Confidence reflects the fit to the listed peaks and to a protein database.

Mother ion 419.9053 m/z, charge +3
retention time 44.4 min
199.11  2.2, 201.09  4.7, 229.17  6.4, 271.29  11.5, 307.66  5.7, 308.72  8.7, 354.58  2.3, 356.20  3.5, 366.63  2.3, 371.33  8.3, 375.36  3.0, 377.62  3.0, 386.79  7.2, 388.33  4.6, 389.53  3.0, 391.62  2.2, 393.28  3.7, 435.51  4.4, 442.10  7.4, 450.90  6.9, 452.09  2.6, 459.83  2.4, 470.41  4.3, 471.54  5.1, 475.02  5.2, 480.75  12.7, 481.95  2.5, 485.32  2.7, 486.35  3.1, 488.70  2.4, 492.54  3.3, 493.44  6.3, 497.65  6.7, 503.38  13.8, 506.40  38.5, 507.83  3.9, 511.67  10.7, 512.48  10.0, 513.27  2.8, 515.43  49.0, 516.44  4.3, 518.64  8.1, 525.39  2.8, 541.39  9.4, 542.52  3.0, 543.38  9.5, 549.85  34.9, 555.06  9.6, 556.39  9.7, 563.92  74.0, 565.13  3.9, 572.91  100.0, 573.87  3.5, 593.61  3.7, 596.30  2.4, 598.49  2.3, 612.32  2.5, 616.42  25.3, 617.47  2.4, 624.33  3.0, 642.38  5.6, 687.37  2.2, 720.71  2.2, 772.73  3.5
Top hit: LS(fo)EQGVLDKLK, probability 0.85
Matched intensity: 58%
Bonds covered: 7 of 10
Observed mass: 1256.694 Da
Residues whose order the peaks leave open: E3-G5, K9-L10
Peak identities: y_10++ at 572.91; y_10-H2O++ at 563.92; y_9++ at 515.43; y_9-H2O++ at 506.40; y_5 at 616.42; y_4 at 503.38; b_10++ at 556.39; b_5 at 543.38; y_5++ at 308.72; y_3-NH3 at 371.33; b_2 at 229.17; b_6 at 642.38; y_3 at 388.33; y_5 isotope at 617.47

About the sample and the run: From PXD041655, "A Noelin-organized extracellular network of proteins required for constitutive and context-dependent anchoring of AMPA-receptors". Species listed for the study: Mus musculus and Rattus norvegicus. Sample conditions: method: Orbitrap Elite, nanoLC-MS/MS, CID top-10, positive; genotype: Noelin-1/2/3 triple knockout; treatment: affinity purification with anti-GluA1-4 antibody mix. Proteins were proteolysed with trypsin. Precursor fragmentation: CID. Low-resolution MS/MS; allow 0.5 m/z on fragment masses.